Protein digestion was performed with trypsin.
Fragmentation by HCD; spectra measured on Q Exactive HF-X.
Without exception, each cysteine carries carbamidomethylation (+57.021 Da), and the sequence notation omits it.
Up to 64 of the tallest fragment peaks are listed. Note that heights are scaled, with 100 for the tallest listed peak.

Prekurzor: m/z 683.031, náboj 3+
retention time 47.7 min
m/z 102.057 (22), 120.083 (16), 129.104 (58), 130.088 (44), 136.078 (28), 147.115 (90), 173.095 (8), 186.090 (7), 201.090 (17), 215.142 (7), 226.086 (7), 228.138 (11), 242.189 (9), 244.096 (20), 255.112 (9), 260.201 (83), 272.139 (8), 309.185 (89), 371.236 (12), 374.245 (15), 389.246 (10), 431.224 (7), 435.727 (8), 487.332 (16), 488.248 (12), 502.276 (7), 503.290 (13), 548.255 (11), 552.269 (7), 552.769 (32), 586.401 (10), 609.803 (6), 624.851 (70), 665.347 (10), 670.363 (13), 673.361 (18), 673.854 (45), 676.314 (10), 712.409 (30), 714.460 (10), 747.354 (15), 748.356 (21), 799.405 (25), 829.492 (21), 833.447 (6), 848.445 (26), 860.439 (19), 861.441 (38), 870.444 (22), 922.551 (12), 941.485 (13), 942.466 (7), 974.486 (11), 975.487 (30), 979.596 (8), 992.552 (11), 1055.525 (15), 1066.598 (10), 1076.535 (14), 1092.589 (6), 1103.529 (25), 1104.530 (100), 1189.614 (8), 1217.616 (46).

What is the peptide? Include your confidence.
* ARLEAEEAANYDQVLNIK 99%

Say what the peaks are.
y1: 147.12
y2: 260.20
y1-H2O: 129.10
y1-NH3: 130.09
imm Y: 136.08
b7: 799.41
b8: 870.44
imm E: 102.06
y7: 829.49
y4: 487.33
b10: 1055.53
y3: 374.25
b9: 941.49
b6: 670.36
y8: 992.55
y5: 586.40
y6: 714.46
y2-H2O: 242.19
b8++: 435.73
b17-NH3++: 942.47
b11++: 609.80
Probably mixed in: DRFEQALNELK, 2+, precursor 681.86. Ions: b2 272.14, y3 389.25, y4 503.29, b4 548.26, b5 676.31, b6 747.35, b7 860.44, b8 974.49, b9 1103.53